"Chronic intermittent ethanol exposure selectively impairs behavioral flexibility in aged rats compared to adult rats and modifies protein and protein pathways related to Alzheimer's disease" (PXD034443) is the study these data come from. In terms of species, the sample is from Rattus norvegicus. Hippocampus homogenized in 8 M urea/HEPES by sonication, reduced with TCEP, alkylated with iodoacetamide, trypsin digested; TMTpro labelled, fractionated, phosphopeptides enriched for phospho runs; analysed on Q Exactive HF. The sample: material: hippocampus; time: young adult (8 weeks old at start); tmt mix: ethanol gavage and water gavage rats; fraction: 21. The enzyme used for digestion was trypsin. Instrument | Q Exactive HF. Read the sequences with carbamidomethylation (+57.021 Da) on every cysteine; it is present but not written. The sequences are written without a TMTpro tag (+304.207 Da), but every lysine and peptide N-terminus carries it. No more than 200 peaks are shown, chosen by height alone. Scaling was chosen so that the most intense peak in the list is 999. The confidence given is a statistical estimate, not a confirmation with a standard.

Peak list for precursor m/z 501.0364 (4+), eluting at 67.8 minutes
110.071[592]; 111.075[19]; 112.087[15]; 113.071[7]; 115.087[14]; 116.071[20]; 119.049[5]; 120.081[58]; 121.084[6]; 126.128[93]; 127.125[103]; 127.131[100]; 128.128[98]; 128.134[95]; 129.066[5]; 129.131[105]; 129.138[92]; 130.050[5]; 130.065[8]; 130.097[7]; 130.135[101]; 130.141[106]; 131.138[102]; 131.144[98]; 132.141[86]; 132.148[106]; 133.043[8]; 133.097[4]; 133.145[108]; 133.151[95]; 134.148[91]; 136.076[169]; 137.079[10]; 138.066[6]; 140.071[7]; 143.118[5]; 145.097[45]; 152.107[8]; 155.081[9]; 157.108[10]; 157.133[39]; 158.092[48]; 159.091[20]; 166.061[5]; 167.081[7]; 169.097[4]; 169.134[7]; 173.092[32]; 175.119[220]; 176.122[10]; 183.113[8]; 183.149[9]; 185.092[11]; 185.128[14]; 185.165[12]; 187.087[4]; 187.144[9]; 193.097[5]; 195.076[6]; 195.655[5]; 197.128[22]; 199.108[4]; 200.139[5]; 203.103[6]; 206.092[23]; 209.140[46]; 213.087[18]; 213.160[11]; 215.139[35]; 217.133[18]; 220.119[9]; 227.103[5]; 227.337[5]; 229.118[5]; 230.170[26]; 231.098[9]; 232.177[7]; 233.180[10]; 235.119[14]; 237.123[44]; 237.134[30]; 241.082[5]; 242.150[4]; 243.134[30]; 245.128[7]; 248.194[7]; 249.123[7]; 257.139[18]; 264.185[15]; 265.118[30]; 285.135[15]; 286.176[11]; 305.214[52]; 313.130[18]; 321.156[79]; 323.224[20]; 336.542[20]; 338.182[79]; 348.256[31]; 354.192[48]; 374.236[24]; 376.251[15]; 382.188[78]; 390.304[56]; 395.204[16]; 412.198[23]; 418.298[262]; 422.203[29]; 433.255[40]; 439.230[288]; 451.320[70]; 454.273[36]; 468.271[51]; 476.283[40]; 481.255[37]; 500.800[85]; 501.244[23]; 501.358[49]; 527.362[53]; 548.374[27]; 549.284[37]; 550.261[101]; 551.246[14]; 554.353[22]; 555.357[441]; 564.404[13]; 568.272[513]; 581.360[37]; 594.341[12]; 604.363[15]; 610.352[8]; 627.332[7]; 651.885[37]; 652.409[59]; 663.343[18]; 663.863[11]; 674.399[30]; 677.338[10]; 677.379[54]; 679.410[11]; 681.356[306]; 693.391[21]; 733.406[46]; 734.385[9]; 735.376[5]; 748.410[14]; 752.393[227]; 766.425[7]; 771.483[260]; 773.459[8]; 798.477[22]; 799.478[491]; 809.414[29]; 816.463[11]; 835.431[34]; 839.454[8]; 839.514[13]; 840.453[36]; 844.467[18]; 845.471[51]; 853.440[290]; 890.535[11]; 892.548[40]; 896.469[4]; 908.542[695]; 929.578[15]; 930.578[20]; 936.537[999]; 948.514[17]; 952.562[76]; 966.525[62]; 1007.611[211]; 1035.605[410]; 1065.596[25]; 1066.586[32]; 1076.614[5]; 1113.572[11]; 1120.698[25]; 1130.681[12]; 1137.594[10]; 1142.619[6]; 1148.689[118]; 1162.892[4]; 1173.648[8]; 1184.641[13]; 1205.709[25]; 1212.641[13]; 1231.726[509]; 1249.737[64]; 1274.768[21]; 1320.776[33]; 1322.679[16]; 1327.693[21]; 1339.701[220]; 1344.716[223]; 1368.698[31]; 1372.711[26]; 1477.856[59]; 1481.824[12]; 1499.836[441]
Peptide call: IHPFHVLTALETYR
Match confidence: very strong, 99%
Calculated mass: 2000.1168 Da; Share of listed intensity explained: 78%; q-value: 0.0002; From protein: Ro60, Y RNA binding protein (Ro60, A0ABK0LK12); Position in protein: 340-353; Species: Rattus norvegicus; Precursor neutral mass: 2000.116 Da
Ions assigned: 110.07: imm(H) | 111.08: imm(H) 13C | 112.09: imm(R-17) | 120.08: imm(F) | 121.08: imm(F) 13C | 126.13: reporter ion | 127.13: reporter ion | 127.13: reporter ion | 128.13: reporter ion | 128.13: reporter ion | 129.13: reporter ion | 129.14: reporter ion | 130.14: reporter ion | 130.14: reporter ion | 131.14: reporter ion | 131.14: reporter ion | 132.14: reporter ion | 132.15: reporter ion | 133.15: reporter ion | 133.15: reporter ion | 134.15: reporter ion | 136.08: imm(Y) | 137.08: imm(Y) 13C | 145.10: int(TA-28) | 155.08: int(TA-18) | 157.11: y(1)-18 | 157.13: int(AL-28) | 158.09: y(1)-17 | 173.09: int(TA) | 175.12: y(1) | 176.12: y(1) 13C | 185.13: int(AL) | 185.17: int(VL-28) | 187.14: int(LT-28) | 197.13: int(LT-18) | 203.10: int(ET-28) | 209.14: int(HV-28) | 213.09: int(ET-18) | 213.16: int(VL) | 215.14: int(LT) | 217.13: int(PF-28) | 220.12: y(3)^2+ | 231.10: int(ET) | 235.12: int(HP) | 237.12: int(TY-28) | 237.13: int(HV) | 243.13: int(LE) | 245.13: int(PF) | 257.14: int(FH-28) | 265.12: int(TY) | 285.14: int(FH) | 286.18: int(LTA) | 305.21: whole tag | 321.16: y(2)-17 | 338.18: y(2) | 382.19: int(HPF) | 390.30: a(1) | 418.30: b(1) | 422.20: y(3)-17 | 439.23: y(3) | 481.26: int(PFHV) | 527.36: a(2) | 550.26: y(4)-18 | 551.25: y(4)-17 | 555.36: b(2) | 568.27: y(4) | 594.34: int(PFHVL) | 651.89: b(9)-18^2+ | 652.41: b(3) | 663.34: y(5)-18 | 681.36: y(5) | 734.39: y(6)-18 | 752.39: y(6) | 771.48: a(4) | 799.48: b(4) | 835.43: y(7)-18 | 853.44: y(7) | 908.54: a(5) | 936.54: b(5) | 948.51: y(8)-18 | 966.53: y(8) | 1007.61: a(6) | 1035.61: b(6) | 1065.60: y(9) | 1120.70: a(7) | 1130.68: b(7)-18 | 1148.69: b(7) | 1184.64: y(10)-18 | 1231.73: b(8)-18 | 1249.74: b(8) | 1320.78: b(9)